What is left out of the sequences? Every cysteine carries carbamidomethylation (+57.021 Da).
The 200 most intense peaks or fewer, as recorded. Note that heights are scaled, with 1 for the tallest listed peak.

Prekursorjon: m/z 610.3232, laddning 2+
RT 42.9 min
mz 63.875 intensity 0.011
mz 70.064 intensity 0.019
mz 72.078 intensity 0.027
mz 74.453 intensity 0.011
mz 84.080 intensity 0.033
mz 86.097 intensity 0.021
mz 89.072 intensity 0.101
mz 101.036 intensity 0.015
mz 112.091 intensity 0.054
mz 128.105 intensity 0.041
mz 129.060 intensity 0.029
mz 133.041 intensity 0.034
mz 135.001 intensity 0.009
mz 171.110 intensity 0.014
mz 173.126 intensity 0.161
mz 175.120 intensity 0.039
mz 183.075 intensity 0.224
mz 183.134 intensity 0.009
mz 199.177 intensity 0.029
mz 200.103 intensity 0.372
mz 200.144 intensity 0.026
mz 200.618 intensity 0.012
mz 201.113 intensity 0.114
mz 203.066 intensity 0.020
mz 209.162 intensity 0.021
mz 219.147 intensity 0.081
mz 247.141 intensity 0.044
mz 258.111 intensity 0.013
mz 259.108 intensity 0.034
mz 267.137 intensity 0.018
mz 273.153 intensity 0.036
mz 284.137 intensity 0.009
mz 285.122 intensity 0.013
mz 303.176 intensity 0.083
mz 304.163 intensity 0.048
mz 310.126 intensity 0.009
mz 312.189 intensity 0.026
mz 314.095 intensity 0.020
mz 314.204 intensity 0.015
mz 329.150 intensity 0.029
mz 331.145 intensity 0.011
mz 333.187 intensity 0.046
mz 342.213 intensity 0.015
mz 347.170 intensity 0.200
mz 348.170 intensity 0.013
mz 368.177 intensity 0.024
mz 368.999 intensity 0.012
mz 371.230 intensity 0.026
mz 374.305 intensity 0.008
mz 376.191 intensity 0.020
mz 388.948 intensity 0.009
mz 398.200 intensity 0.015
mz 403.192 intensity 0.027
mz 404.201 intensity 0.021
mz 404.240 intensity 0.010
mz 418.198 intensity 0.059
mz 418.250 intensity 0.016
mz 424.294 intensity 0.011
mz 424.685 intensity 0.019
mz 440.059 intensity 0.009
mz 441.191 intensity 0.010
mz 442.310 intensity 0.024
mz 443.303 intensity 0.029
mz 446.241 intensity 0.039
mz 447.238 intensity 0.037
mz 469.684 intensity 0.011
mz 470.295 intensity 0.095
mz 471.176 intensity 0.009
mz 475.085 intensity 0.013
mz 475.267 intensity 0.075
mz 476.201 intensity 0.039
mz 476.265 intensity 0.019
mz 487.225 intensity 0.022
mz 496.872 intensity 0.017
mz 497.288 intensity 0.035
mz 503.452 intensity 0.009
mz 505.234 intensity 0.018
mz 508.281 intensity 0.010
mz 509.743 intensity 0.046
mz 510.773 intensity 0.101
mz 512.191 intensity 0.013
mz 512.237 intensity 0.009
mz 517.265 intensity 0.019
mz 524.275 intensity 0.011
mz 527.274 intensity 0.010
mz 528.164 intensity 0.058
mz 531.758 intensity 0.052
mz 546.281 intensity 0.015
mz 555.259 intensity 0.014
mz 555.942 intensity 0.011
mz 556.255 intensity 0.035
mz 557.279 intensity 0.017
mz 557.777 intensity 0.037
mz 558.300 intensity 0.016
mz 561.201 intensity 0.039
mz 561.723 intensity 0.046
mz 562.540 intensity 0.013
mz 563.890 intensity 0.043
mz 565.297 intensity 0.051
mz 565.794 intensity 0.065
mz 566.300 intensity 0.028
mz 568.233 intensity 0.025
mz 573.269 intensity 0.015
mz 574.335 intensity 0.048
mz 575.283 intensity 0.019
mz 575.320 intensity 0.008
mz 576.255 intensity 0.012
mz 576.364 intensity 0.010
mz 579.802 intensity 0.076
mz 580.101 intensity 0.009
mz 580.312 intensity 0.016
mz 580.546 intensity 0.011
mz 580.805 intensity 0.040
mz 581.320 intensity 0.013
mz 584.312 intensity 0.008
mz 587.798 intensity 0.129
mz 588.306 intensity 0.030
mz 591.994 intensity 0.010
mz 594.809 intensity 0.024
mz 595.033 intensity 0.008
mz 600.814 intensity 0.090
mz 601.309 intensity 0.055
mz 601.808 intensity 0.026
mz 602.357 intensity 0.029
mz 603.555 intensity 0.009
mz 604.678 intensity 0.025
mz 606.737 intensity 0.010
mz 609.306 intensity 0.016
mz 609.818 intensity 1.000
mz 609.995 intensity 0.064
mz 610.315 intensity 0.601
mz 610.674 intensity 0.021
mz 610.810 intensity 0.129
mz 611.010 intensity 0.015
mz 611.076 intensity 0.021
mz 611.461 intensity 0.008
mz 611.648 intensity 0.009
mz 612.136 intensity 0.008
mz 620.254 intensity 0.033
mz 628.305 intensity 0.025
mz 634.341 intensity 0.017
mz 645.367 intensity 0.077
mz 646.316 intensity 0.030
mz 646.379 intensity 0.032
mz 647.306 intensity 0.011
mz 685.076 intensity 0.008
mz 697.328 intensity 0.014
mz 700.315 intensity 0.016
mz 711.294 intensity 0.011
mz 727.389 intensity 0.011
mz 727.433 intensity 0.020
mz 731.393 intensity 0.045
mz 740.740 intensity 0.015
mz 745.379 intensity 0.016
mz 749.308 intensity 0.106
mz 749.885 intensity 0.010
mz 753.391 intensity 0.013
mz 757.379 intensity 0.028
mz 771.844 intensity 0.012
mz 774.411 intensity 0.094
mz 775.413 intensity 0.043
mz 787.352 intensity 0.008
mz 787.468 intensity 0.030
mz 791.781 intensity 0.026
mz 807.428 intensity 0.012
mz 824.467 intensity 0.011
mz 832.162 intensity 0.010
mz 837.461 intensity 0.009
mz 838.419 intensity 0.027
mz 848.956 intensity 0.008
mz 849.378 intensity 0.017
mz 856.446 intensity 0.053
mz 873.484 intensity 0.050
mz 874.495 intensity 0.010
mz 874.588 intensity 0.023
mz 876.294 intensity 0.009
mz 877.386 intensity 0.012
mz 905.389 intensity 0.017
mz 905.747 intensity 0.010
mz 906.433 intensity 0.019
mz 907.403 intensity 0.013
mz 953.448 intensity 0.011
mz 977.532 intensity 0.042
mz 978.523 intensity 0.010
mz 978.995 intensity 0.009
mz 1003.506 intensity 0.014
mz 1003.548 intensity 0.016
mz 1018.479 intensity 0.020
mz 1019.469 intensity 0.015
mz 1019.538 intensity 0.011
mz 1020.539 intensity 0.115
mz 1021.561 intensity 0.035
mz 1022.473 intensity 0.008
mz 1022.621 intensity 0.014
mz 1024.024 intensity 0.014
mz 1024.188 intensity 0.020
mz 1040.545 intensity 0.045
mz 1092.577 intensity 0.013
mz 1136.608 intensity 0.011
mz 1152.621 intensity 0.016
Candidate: AQFVEAVK[Carbamyl]ER
Match probability: 90%
Chemical formula: C53H86N16O17; Calculated mass: 1218.6357 Da; Precursor error: -3.1 ppm; Matched intensity: 24%; Protein: Mechanosensitive ion channel family protein (BM92_12150, M0IVM7); Protein's organism: Haloferax mediterranei; Precursor neutral mass: 1218.632 Da; Stretches of unproven order: A1-Q2
Annotation:
| m/z | ion |
|---|---|
| 72.078 | immonium V |
| 175.120 | y1 |
| 183.075 | b2-NH3 |
| 200.103 | b2 |
| 304.163 | y2 |
| 342.213 | internal-AVK[Carbamyl] |
| 347.170 | b3 |
| 348.170 | b3 isotope |
| 446.241 | b4 |
| 475.267 | y3 |
| 510.773 | y8++ |
| 557.279 | b5-H2O |
| 565.794 | y9-H2O++ |
| 566.300 | y9-H2O++ isotope |
| 574.335 | y4 |
| 575.283 | b5 |
| 628.305 | b6-H2O |
| 645.367 | y5 |
| 646.316 | b6 |
| 727.389 | b7-H2O |
| 745.379 | b7 |
| 757.379 | y6-NH3 |
| 774.411 | y6 |
| 775.413 | y6 isotope |
| 856.446 | y7-NH3 |
| 873.484 | y7 |
| 874.495 | y7 isotope |
| 1003.506 | y8-NH3 |
| 1020.539 | y8 |

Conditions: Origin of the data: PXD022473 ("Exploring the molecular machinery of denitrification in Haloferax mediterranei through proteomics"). The specimen is from Haloferax mediterranei ATCC 33500. Sample details: strain: R-4 (ATCC 33500); material: membrane fraction (detergent micelles); genotype: wild type; treatment: anaerobic with 50 mM nitrate (denitrifying); time: 6 days anaerobic incubation; medium: 20% salt water with 0.5% yeast extract; extract: Triton X-100 solubilised membrane proteins; method: reversed-phase peptide LC, positive ESI QTOF, Auto MS/MS. enzyme=trypsin. The technique used to fragment the peptides was CID.